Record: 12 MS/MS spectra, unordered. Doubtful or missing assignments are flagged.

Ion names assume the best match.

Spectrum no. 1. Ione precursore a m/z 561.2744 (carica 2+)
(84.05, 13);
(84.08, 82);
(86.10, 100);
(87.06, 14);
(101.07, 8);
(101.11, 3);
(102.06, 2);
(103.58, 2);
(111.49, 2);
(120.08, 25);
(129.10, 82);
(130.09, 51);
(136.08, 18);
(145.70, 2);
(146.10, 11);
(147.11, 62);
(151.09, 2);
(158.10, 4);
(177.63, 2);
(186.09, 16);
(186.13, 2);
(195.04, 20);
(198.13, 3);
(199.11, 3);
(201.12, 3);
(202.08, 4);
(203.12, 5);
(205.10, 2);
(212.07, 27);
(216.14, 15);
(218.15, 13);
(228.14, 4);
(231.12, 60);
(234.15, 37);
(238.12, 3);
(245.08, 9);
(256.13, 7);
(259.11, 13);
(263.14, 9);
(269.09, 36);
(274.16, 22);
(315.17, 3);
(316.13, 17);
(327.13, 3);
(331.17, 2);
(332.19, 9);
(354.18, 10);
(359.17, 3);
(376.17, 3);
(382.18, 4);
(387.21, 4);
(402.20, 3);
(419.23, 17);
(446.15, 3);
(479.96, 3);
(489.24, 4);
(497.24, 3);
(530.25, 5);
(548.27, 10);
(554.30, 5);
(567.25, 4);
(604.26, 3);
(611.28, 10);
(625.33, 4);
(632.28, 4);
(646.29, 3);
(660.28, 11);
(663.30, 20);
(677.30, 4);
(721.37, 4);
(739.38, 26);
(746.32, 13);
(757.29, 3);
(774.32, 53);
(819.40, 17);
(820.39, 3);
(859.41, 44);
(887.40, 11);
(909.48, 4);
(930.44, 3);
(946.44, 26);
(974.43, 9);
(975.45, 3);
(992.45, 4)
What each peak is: y1 +K at 147.11; y7 at 992.45; b4 at 632.28; b5 +N at 746.32; b6 +I at 859.41; b7 +D at 974.43; y1-H2O at 129.10; y1-NH3 at 130.09; a1 at 101.11; a7 at 946.44; Imm-K-NH3 at 84.08; Imm-L/I at 86.10; Imm-N at 87.06; Imm-F at 120.08; Imm-Y at 136.08; b7 13C at 975.45
Sequence: KY[Phospho]IFNIDK via the M+1 peak (0.99)
Backbone bonds with an ion: 5 of 7

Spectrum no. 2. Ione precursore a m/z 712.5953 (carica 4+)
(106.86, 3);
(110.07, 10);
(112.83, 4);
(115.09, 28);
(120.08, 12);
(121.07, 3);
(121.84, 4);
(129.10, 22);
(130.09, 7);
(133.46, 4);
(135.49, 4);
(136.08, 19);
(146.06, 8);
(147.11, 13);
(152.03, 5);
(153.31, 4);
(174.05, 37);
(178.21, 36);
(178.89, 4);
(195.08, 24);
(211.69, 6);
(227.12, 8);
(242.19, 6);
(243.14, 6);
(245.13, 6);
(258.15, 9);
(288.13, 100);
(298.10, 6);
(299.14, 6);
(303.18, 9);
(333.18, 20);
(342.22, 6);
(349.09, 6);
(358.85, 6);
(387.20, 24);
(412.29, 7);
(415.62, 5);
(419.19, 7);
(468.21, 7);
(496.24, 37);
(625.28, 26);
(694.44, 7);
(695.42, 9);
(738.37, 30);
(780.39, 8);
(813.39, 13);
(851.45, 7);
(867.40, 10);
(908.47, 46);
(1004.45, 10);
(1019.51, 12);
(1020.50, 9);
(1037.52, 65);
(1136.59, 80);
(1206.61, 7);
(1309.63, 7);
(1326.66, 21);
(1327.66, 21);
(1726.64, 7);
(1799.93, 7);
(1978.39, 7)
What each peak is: none made
Sequence: unassigned

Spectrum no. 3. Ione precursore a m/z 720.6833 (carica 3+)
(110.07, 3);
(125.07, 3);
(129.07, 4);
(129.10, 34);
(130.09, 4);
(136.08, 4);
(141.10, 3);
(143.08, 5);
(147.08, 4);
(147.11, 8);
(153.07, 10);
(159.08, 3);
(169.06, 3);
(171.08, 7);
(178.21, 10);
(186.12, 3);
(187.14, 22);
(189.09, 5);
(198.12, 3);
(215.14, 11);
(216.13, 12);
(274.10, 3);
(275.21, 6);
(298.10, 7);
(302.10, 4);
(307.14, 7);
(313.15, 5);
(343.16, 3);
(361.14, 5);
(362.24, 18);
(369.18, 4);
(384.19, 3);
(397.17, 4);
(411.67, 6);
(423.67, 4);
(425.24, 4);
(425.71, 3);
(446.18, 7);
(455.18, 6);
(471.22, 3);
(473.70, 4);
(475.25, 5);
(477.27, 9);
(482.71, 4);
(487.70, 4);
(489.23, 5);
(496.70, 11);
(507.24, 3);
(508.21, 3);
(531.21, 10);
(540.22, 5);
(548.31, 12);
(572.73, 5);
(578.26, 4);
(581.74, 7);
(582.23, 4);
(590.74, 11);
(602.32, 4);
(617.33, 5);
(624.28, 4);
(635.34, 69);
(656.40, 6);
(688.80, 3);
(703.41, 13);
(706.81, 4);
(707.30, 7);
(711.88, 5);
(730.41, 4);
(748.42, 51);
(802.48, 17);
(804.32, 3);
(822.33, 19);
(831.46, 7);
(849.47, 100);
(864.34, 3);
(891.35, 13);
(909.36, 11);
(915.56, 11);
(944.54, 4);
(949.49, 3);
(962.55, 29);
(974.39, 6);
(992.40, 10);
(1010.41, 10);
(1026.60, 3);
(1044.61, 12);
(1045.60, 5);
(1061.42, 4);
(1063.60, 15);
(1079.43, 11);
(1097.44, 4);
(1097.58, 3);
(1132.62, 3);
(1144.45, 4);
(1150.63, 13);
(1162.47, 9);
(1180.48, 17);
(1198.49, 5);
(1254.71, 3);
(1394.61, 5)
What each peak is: none made
Sequence: unknown

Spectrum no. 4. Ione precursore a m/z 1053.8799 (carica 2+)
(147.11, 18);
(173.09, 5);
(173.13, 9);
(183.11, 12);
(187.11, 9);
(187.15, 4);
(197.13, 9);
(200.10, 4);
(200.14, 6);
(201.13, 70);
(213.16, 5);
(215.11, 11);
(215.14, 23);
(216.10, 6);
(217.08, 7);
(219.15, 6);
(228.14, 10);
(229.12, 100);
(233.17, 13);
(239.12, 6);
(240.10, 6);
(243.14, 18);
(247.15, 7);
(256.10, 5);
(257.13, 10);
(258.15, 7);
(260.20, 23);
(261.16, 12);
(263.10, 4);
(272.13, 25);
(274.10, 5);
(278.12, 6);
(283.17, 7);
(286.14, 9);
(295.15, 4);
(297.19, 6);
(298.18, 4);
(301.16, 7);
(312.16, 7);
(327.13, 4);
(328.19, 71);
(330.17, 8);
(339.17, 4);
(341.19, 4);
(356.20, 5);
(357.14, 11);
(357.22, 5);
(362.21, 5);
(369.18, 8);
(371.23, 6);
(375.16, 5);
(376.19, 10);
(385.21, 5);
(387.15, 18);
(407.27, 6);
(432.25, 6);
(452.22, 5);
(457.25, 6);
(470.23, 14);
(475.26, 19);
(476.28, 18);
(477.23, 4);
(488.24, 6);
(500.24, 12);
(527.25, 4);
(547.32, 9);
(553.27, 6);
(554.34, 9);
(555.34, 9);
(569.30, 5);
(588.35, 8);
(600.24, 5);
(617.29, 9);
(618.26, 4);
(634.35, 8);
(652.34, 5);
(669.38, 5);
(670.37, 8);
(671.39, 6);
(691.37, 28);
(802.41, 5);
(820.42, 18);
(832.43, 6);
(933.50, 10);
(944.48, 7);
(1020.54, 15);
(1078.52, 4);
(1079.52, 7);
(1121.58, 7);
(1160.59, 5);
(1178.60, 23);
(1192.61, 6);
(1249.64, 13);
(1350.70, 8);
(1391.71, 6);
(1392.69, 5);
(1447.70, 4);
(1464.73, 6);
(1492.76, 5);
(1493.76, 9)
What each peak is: y1 +K at 147.11; y2 +I at 260.20; y4 +SE at 476.28; y5 +A at 547.32; y6 +S at 634.35; y7 +G at 691.37; y8 +E at 820.42; y9 +L at 933.50; y10 +S at 1020.54; b2 +[Gln->pyro-Glu]-QQ at 240.10; y3-H2O at 371.23; y8-H2O at 802.41; y12-H3PO4 at 1160.59
Sequence: [Gln->pyro-Glu]-QQY[Phospho]NT[Phospho]AGT[Phospho]SLEGSASEIK (0.90)
Backbone bonds with an ion: 10 of 17

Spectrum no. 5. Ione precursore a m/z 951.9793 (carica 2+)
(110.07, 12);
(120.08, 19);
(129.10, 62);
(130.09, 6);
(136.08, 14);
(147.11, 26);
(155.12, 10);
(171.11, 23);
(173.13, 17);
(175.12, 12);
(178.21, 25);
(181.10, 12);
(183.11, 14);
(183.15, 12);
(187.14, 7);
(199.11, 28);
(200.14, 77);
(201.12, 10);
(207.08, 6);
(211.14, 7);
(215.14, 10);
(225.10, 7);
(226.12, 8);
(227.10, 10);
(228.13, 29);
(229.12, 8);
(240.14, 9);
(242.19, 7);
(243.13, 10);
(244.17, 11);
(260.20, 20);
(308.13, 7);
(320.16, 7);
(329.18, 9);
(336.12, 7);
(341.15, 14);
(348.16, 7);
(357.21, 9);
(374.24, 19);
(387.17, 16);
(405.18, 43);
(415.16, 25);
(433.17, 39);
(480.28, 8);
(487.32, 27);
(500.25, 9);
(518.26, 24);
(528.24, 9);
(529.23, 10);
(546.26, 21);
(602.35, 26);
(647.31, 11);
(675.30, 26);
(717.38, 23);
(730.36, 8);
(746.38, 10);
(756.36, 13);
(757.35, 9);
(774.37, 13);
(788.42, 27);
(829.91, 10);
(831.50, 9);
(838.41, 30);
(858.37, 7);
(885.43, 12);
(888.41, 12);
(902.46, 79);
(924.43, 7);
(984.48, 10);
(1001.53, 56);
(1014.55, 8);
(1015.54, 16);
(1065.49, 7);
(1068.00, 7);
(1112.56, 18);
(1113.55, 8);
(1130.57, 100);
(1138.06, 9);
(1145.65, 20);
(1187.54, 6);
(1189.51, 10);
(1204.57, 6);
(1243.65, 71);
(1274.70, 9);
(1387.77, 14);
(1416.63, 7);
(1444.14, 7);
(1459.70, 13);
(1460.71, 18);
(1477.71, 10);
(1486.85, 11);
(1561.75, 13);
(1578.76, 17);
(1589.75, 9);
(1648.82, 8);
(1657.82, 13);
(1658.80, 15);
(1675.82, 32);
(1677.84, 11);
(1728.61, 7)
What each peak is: none made
Sequence: no peptide assigned

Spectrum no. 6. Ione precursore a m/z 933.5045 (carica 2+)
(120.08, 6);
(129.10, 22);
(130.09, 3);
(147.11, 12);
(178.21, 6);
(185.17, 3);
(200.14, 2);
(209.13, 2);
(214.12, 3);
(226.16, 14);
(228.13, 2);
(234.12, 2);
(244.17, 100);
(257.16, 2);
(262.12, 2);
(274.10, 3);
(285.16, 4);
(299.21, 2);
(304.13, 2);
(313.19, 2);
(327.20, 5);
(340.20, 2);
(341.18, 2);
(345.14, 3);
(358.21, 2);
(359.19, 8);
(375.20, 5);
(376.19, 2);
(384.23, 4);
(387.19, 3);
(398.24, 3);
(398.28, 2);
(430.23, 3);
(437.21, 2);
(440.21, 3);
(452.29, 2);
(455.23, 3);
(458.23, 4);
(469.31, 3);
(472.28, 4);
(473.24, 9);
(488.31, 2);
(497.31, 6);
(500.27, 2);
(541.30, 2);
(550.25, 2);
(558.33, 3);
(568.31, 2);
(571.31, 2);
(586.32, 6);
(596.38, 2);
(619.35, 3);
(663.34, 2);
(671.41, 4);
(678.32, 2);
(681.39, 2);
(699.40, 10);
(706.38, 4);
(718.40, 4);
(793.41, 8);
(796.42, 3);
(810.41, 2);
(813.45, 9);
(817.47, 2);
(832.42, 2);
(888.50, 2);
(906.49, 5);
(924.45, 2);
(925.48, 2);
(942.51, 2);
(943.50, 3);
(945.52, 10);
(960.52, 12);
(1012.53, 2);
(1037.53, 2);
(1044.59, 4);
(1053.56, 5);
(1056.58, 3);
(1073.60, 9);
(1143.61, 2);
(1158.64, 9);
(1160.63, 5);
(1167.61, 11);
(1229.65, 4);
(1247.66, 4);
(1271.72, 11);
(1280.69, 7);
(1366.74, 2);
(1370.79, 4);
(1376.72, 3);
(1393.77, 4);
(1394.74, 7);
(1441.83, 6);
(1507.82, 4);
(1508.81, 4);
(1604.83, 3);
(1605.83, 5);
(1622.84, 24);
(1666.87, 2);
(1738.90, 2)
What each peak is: none made
Sequence: unassigned

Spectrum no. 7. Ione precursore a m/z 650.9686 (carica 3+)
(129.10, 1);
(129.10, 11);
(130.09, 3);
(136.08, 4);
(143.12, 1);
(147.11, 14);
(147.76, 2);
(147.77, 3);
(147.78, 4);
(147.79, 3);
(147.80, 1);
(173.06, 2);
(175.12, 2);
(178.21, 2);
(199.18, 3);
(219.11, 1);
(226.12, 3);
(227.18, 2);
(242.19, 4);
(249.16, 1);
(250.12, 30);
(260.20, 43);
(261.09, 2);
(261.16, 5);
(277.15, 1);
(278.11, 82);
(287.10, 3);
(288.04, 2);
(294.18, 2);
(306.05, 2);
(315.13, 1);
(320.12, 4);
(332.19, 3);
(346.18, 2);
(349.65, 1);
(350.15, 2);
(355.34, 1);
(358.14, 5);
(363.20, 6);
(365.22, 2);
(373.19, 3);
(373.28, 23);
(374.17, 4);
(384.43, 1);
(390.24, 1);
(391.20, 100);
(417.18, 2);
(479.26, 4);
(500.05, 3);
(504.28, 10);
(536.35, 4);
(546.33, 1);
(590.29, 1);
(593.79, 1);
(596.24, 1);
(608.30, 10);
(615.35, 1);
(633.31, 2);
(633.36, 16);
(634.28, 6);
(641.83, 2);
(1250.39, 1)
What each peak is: none made
Sequence: unknown

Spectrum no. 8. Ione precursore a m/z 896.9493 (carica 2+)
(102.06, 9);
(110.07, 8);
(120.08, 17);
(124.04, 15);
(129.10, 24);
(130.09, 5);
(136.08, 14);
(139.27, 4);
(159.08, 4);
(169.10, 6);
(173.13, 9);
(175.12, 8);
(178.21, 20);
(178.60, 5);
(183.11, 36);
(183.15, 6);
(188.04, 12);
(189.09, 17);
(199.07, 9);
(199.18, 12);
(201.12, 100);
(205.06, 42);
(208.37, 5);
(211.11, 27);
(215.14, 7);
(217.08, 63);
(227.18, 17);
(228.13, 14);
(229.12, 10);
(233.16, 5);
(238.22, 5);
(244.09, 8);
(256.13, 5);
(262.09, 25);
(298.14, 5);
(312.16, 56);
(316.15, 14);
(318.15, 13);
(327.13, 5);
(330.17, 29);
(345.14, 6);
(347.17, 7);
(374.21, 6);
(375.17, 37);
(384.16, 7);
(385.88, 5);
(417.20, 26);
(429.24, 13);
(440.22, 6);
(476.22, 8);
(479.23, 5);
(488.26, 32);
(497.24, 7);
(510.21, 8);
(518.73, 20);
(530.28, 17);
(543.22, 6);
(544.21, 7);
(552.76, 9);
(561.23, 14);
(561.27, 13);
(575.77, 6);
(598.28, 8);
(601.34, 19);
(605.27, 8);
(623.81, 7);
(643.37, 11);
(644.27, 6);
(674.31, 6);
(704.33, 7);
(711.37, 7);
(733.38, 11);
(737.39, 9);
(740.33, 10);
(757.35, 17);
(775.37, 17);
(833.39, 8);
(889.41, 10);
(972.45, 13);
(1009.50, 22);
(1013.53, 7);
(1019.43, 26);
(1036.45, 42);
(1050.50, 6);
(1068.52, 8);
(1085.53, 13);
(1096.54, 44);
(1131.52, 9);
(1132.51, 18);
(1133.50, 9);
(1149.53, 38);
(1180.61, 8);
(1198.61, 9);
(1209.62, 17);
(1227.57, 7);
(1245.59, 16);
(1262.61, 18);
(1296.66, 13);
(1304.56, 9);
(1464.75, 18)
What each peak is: none made
Sequence: unknown

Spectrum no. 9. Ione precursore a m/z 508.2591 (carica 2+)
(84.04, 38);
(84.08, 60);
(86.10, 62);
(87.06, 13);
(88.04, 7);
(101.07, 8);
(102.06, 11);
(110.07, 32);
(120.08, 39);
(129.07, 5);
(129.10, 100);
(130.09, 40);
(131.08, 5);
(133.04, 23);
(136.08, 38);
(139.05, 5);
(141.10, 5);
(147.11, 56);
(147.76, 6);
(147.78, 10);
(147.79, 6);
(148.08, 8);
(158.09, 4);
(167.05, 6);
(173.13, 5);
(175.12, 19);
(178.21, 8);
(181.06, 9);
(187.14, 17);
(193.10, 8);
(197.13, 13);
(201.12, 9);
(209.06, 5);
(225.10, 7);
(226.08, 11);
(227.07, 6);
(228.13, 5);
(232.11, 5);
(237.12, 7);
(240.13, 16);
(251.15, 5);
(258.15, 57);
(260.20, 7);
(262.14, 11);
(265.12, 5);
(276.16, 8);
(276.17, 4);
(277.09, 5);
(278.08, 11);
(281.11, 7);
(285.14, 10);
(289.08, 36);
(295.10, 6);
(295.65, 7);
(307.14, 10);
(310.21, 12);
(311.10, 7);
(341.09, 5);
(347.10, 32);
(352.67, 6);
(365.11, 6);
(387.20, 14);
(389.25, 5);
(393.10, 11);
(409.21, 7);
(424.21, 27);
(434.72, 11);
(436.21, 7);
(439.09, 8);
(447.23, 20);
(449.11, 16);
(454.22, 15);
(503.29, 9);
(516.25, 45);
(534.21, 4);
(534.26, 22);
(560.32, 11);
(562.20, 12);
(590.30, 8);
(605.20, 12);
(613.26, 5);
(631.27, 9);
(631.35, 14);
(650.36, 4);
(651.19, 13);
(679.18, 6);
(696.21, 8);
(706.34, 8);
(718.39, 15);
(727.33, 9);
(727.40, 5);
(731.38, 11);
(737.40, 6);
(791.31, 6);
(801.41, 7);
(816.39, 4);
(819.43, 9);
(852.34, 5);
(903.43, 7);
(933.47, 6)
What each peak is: none made
Sequence: not identified

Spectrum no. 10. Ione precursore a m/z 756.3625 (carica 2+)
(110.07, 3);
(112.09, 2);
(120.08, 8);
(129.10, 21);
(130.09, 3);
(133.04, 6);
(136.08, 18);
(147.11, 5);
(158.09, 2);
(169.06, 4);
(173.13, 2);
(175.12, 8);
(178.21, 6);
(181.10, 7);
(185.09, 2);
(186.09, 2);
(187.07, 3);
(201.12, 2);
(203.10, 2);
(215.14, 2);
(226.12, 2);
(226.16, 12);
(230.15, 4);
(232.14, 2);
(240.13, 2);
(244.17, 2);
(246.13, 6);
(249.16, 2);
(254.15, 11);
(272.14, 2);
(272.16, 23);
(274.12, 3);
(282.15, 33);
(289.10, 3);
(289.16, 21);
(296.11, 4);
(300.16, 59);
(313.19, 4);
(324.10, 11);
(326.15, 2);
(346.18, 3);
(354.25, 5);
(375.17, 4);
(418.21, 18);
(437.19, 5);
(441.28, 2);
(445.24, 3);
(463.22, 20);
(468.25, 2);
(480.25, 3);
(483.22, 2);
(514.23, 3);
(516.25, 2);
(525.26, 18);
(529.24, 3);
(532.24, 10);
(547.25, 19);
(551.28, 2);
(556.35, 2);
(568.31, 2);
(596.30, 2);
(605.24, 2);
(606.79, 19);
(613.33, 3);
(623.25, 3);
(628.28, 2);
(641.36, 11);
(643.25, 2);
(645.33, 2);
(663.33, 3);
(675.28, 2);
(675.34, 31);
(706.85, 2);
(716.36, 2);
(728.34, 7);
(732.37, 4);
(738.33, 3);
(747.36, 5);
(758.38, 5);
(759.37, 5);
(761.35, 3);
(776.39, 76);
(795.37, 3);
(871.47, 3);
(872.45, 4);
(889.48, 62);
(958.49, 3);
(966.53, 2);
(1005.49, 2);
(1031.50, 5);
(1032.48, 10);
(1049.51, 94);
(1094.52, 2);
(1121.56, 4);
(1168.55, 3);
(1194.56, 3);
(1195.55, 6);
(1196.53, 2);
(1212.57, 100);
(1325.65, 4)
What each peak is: none made
Sequence: no reliable match

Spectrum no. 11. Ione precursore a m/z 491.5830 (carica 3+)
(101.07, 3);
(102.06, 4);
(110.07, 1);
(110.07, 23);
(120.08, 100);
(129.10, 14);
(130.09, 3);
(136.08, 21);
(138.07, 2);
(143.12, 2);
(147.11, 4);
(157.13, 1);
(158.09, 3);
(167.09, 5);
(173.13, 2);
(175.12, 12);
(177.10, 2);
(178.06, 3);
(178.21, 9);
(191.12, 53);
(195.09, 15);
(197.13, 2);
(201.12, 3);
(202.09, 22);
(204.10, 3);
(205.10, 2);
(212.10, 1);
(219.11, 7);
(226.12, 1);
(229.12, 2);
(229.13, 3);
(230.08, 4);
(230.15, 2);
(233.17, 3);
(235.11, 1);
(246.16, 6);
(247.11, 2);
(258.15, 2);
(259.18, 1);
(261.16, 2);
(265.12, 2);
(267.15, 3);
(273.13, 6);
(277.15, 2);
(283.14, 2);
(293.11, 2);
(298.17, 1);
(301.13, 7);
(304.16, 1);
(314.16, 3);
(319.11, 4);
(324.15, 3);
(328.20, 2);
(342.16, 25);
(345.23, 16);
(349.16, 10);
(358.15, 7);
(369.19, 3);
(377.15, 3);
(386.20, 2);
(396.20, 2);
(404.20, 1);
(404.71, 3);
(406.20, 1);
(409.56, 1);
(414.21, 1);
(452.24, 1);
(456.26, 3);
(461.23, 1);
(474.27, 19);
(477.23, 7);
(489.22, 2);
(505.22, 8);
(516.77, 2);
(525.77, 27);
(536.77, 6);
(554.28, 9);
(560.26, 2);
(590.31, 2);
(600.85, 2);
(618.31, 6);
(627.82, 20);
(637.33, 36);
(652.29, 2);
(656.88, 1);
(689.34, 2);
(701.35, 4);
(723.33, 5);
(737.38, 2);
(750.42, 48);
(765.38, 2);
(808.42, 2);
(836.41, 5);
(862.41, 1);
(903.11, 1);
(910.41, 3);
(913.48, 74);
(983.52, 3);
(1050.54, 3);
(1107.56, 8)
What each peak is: none made
Sequence: unassigned

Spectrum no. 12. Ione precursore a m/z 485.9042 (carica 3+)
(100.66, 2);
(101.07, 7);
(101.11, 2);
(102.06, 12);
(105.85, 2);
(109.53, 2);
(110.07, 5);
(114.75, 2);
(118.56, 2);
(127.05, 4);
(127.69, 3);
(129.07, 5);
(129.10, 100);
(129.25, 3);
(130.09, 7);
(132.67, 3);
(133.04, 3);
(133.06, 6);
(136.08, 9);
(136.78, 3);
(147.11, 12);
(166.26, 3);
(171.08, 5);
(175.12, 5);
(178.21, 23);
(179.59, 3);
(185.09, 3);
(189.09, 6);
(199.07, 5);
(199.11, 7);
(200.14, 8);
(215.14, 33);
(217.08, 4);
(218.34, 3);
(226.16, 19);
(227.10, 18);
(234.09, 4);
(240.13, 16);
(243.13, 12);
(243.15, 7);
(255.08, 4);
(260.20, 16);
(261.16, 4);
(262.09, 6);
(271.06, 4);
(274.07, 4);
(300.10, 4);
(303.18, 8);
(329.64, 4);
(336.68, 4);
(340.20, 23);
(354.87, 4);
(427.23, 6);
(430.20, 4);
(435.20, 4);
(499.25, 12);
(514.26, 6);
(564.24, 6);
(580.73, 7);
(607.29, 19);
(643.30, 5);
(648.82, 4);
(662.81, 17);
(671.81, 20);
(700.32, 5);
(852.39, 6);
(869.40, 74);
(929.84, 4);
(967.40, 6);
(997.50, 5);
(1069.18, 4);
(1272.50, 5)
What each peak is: none made
Sequence: no peptide assigned

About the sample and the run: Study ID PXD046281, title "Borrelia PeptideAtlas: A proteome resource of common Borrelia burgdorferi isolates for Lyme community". Sample organism: Borreliella burgdorferi. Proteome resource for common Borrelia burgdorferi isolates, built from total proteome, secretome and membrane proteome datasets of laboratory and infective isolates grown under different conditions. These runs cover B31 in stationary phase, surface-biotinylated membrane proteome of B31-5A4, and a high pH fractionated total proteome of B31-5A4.